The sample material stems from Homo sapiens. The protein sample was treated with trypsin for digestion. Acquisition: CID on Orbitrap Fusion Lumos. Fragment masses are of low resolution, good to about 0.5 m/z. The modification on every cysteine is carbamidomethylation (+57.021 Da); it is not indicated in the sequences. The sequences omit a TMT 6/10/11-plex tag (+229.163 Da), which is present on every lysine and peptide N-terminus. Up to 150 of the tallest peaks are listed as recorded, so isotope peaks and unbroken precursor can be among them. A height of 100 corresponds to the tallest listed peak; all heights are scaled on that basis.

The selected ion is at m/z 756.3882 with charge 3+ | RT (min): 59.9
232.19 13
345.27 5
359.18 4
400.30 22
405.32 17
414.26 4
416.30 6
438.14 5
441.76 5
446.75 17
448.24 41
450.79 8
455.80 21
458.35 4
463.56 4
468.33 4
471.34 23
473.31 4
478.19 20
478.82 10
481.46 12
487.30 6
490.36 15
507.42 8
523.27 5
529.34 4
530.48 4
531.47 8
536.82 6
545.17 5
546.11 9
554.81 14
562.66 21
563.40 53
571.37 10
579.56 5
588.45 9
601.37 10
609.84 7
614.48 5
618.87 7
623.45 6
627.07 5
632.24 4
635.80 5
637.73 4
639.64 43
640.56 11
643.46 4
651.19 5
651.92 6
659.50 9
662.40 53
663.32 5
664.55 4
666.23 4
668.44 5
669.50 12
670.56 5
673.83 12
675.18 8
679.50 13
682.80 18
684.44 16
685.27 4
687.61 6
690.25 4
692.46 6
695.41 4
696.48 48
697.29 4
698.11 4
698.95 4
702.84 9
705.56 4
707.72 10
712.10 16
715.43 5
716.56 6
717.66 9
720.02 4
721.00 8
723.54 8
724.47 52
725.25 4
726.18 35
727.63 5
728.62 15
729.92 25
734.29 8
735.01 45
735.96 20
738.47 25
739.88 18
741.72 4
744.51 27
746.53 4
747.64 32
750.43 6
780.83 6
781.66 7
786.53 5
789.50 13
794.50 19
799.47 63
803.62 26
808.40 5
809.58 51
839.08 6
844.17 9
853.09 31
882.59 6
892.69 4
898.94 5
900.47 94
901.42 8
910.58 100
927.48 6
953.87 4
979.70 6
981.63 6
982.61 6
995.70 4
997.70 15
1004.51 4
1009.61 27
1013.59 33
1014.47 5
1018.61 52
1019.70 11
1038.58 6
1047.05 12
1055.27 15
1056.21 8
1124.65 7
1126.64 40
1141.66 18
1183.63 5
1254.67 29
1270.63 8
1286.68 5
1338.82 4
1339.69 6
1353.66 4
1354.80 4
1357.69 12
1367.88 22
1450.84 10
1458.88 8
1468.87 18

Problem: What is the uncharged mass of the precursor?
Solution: The value is 2266.143 Da, the product of (m/z − 1.00728) and 3.

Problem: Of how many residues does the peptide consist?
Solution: The peptide is 19 residues long.

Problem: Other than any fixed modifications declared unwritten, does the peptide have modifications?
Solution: No.

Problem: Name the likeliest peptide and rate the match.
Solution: PSGPQLTSEQLTHVDSEGR
Conf.: very strong, 99%
Close rivals: n/a

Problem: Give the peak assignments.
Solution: 910.58 is b7 or b15^2+, 900.47 is y8, 799.47 is y7, 662.40 is y6, 563.40 is y5, 1018.61 is b17^2+, 809.58 is b6, 696.48 is b5, 735.01 is b12^2+, 448.24 is y4, 1126.64 is b9, 726.18 is b12-H2O^2+, 1013.59 is y9, 853.09 is b14^2+, 1254.67 is b10, 1009.61 is b17-H2O^2+, 803.62 is b13^2+, 729.92 is y13^2+, 471.34 is b3, 1367.88 is b11, 400.30 is y7^2+, 794.50 is b13-H2O^2+, 1141.66 is y10, 1468.87 is b12, 684.44 is b11^2+, 997.70 is b8, 679.50 is y12^2+ or b5-NH3, 232.19 is y2, 1357.69 is y12, 1047.05 is b18^2+, 571.37 is y10^2+, 1450.84 is b12-H2O, 844.17 is b14-H2O^2+, 901.42 is y8 M+1, 721.00 is y13-H2O^2+, 1458.88 is y13, 507.42 is y9^2+, 1270.63 is y11, 786.53 is y14^2+, 1014.47 is y9 M+1, 663.32 is y6 M+1, 414.26 is b2, 697.29 is b5 M+1